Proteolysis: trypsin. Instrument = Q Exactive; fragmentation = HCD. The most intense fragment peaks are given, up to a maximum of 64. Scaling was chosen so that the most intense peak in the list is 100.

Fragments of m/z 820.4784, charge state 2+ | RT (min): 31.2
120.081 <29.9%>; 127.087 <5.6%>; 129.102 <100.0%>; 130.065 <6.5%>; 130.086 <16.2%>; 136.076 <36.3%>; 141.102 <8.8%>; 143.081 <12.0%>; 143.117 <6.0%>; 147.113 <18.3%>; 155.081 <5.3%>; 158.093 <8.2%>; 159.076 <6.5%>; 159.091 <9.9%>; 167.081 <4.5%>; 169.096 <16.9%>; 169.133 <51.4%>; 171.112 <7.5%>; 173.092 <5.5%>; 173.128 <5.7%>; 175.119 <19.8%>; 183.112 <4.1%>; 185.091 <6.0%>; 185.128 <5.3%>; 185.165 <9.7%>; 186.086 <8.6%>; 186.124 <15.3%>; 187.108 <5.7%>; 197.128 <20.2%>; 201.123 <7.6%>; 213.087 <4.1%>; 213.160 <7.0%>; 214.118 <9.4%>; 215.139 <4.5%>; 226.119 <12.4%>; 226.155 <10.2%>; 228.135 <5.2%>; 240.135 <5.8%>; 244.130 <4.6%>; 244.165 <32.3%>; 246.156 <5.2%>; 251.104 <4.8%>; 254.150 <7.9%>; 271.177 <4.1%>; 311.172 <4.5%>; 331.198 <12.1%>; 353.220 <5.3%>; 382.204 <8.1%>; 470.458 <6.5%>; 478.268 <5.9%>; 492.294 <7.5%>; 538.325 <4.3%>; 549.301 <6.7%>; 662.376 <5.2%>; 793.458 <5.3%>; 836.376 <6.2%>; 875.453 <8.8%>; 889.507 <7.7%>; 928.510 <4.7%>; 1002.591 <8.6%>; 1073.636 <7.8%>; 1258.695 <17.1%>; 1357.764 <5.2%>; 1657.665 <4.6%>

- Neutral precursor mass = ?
  1638.942 Da, where the mass equals 2 times (m/z − 1.00728).

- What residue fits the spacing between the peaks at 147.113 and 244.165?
  The residue mass of proline (P) is 97.053, which matches the gap of 97.052.

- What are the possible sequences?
  GKPVGQALNILAFSPK, probability 0.99

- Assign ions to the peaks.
  - y1, 147.113
- y2, 244.165
- y3, 331.198
- y4, 478.268
- y5, 549.301
- y6, 662.376
- y8, 889.507
- y9, 1002.591
- y10, 1073.636
- y12, 1258.695
- y13, 1357.764
- b2, 186.124
- y1-H2O, 129.102
- y1-NH3, 130.086
- y2-H2O, 226.155
- b2-NH3, 169.096
- int PVG, 254.150
- int PVGQ, 382.204
- immonium F, 120.081

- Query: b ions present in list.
  b2.

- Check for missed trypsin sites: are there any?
  No, none.

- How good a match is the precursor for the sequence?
  Error in ppm: -2.1 (calculated m/z 820.4801).

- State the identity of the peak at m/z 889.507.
  Peak at m/z 889.507, assigned y8: the last 8 residues (NILAFSPK), charge 1+.